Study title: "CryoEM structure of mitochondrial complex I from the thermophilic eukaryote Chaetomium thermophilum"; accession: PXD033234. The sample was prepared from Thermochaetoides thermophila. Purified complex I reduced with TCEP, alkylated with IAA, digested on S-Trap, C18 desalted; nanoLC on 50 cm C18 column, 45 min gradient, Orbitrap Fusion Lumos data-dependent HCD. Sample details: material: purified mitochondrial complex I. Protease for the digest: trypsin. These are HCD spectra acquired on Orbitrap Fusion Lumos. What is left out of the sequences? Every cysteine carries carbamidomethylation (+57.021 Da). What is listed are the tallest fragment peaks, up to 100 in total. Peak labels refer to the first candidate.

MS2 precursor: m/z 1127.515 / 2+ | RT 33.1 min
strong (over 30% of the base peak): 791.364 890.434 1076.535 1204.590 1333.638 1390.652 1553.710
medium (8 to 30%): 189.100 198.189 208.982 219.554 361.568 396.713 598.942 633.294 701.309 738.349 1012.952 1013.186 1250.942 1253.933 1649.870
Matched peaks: 633.294 = y6, 791.364 = y8 +SA, 890.434 = y9 +V, 1076.535 = y11 +SV, 1204.590 = y13 +GA, 1333.638 = y14 +E, 1390.652 = y15 +G, 1553.710 = y16 +Y, 701.309 = b8
Proposed sequence: IADDTGGAYGEGASVVSAGENSAR (90%)
Formula: C91H144N28O39
Monoisotopic mass: 2253.0145 Da
Share of listed intensity explained: 64%
Backbone bonds with an ion: 8 of 23
Protein match: Ubiquitin-protein ligase-like protein (CTHT_0054870, G0SBU9)
Location: 269-292
Organism: Chaetomium thermophilum
Precursor neutral mass: 2253.015 Da
Order not shown by the fragments: I1-A8, G12-A13, S14-V15, S17-A18, G19-R24